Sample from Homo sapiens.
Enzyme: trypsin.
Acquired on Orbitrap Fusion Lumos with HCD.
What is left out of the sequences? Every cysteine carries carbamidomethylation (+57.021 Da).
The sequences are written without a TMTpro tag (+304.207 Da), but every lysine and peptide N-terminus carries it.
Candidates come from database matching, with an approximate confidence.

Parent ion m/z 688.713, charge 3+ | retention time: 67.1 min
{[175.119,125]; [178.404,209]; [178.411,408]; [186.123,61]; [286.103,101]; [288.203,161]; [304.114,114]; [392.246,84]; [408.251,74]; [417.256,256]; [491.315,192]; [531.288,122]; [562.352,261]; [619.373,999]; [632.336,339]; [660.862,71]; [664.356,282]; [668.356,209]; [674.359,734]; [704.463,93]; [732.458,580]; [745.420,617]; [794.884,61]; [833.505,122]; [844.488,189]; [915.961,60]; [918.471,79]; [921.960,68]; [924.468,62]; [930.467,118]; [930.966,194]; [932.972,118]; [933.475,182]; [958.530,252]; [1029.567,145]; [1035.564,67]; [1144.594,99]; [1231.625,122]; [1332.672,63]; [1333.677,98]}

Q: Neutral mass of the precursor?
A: Multiplying (m/z − 1.00728) by 3 gives a neutral mass of 2063.117 Da.

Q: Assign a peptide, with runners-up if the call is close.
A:
1. SVAGITSDANVLTNELR: 99%

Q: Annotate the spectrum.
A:
175.119,y1
288.203,y2
531.288,y4
632.336,y5
745.420,y6
844.488,y7
958.530,y8
1029.567,y9
1144.594,y10
1231.625,y11
1332.672,y12
392.246,b1
491.315,b2
562.352,b3
619.373,b4
732.458,b5
833.505,b6
1035.564,b8
704.463,a5
286.103,int(TSD-H2O)
304.114,int(TSD)
1333.677,y12 isotope